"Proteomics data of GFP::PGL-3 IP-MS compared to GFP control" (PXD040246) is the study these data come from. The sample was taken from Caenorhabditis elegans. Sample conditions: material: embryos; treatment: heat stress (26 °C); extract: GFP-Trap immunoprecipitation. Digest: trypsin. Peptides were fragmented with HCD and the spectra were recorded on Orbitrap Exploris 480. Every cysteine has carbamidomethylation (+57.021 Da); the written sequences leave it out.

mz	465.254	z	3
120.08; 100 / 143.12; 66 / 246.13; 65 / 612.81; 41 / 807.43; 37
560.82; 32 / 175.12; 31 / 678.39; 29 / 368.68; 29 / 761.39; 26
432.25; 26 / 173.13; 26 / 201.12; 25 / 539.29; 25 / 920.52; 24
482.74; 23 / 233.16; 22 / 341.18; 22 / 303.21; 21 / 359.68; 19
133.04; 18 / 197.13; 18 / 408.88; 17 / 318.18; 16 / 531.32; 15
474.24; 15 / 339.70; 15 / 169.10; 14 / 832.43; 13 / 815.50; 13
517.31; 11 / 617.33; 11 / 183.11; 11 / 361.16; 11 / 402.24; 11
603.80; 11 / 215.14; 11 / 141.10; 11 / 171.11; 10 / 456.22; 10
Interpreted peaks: imm F (120.08) | a1 (133.04) | internal LS-CO (173.13) | y1 (175.12) | internal LS-H2O (183.11) | internal LS (201.12) | a2 (246.13) | y2 (303.21) | y5^2+ (339.70) | b3 (361.16) | y3 (432.25) | b4-H2O (456.22) | b4 (474.24) | y8^2+ (517.31) | y4 (531.32) | y9^2+ (560.82) | y5 (678.39) | y6 (807.43) | y7 (920.52)
Sequence: CLSLLEFVEKR
Certainty: 99%
Other candidates: none
Mods: only the fixed ones | Formula: C62H104N16O18S | Calculated mass: 1392.7435 Da | Share of listed intensity explained: 55% | Bonds covered: 9 of 10 | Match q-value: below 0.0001 | Protein's organism: Caenorhabditis elegans